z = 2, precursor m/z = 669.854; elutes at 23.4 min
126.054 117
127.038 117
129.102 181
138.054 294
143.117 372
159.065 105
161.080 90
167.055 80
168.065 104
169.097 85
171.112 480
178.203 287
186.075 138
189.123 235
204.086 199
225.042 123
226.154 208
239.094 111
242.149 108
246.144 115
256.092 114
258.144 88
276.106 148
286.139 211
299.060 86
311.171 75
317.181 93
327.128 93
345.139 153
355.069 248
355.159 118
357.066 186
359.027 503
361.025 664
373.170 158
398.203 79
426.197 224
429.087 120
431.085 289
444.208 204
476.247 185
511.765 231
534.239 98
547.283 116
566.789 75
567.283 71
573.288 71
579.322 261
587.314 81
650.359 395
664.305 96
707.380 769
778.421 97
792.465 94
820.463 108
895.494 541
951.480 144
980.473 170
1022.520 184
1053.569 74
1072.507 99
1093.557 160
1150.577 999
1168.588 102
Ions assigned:
a2: 143.117
int(AP): 169.097
b2: 171.112
y2: 189.123
int(PK): 226.154
int(AGL): 242.149
y3: 246.144
a3: 258.144
b3: 286.139
y4: 317.181
b4-H2O: 355.159
b4: 373.170
b5-H2O: 426.197
b5: 444.208
b10++: 476.247
b11++: 511.765
b12++: 547.283
b13-H2O++: 566.789
b13-NH3++: 567.283
y7: 573.288
int(PKPNAA): 579.322
y10: 895.494
b10: 951.480
b11: 1022.520
y12: 1053.569
b12: 1093.557
b13: 1150.577
y13: 1168.588
Top candidate: AVDSAPKPNAAAGLG
Confidence: confident, 99%
Modified residues: none | Molecular formula: C57H95N17O20 | Calculated mass: 1337.6939 Da | Explained intensity: 47% | Bonds covered: 9 of 14 | Organism: Physcomitrium patens | Precursor neutral mass: 1337.693 Da

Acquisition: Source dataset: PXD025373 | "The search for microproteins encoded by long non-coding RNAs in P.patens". Origin (species): Physcomitrium patens. Sample conditions: material: gametophore; extract: endogenous peptides. The workflow contained no protease digestion step. Acquisition details: instrument Q Exactive HF, fragmentation HCD.